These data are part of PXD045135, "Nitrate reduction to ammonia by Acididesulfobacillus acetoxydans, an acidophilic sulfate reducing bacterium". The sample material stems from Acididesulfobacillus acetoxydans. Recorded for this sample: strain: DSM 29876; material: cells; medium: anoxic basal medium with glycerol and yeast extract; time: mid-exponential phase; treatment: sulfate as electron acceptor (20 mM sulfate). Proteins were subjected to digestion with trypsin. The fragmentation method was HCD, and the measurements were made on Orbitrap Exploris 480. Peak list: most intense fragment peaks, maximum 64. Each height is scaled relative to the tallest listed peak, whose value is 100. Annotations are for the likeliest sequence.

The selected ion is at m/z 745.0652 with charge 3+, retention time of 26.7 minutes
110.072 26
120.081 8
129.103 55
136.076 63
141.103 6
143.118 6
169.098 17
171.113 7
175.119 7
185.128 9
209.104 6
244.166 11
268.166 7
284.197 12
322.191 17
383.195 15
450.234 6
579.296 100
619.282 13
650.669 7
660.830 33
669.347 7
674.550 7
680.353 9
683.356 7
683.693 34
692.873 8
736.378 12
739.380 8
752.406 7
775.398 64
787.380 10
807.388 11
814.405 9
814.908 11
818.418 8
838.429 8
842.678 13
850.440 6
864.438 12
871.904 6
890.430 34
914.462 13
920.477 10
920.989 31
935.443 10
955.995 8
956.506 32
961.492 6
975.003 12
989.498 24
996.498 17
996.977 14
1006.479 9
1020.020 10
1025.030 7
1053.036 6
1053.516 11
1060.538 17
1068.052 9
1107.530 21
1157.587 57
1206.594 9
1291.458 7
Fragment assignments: immonium H (110.072), y1 (175.119), b2 (185.128), b3 (322.191), y6-NH3 (669.347), y18^3+ (683.693), y12^2+ (692.873), parent-NH3^3+ (739.380), b15-NH3^2+ (814.405), y14^2+ (814.908), y15^2+ (864.438), b17-H2O^2+ (920.477), y16^2+ (920.989), y17^2+ (956.506), b9-NH3 (961.492), y18^2+ (1025.030), b10-NH3 (1060.538)
Suggested sequence: AIHALVEDQ(deam)VLEVEPGRNSR
Certainty: about even
Runners-up: AIHALVEDQVLEVEPGRN(deam)SR (less likely)
Localization is not certain.
Measured neutral mass: 2232.174 Da